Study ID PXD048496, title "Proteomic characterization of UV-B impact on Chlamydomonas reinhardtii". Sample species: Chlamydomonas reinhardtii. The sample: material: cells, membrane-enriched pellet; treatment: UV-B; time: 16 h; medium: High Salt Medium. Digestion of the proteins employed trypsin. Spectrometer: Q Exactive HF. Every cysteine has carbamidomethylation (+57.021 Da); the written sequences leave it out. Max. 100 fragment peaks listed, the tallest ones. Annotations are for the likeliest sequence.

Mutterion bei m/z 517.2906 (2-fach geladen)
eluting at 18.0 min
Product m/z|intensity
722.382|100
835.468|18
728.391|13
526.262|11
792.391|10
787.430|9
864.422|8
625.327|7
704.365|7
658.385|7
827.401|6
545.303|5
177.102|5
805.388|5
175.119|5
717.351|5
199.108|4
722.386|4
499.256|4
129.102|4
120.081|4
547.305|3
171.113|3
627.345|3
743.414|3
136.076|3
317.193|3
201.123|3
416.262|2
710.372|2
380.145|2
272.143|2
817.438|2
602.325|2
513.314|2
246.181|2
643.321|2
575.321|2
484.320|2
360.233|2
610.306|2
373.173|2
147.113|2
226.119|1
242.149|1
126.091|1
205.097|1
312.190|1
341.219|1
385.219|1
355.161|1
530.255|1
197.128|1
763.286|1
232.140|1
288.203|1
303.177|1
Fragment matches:
- 136.076: Imm-Y
- 171.113: a2
- 175.119: y1
- 197.128: internal PV
- 199.108: b2
- 312.190: b3
- 526.262: y4
- 625.327: y5
- 704.365: y6-H2O
- 722.382: y6
- 835.468: y7
Peptide candidates:
1. TPIPVSYTR, probability 90%
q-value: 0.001; From protein: Uncharacterized protein (CHLRE_06g261750v5, A0A2K3DMS8); Protein positions: 288-296